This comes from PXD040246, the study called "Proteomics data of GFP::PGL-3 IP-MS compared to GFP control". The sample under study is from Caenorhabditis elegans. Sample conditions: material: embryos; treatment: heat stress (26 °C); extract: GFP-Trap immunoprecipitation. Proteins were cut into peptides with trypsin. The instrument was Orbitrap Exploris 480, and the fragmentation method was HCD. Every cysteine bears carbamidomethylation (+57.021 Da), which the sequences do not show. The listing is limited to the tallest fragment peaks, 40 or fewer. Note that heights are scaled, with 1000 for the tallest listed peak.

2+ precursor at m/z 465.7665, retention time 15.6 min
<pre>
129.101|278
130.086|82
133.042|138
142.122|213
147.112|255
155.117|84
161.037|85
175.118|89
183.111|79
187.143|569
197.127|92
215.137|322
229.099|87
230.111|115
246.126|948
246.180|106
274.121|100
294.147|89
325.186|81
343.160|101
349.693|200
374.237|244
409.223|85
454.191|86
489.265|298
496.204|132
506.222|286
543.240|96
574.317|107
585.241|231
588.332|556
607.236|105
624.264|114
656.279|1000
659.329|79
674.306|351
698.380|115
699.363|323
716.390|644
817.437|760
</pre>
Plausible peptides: {"ITQVDGAVK": "very high"}
Explained intensity: 54% | Cleavages seen: 7 of 8 | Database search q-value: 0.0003 | Species: Caenorhabditis elegans | Residues the ladder does not order: G6-A7
Explained peaks: 147.112 y(1)+ +K, 246.180 y(2)+ +V, 374.237 y(4)+ +GA, 489.265 y(5)+ +D, 588.332 y(6)+ +V, 716.390 y(7)+ +Q, 817.437 y(8)+ +T, 409.223 y(8)++, 215.137 b(2)+ +IT, 129.101 y(1)-H2O+, 130.086 y(1)-NH3+, 698.380 y(7)-H2O+, 699.363 y(7)-NH3+, 349.693 y(7)-H2O++, 197.127 b(2)-H2O+, 325.186 b(3)-H2O+, 187.143 a(2)+, 230.111 int. TQ, 343.160 int. QVD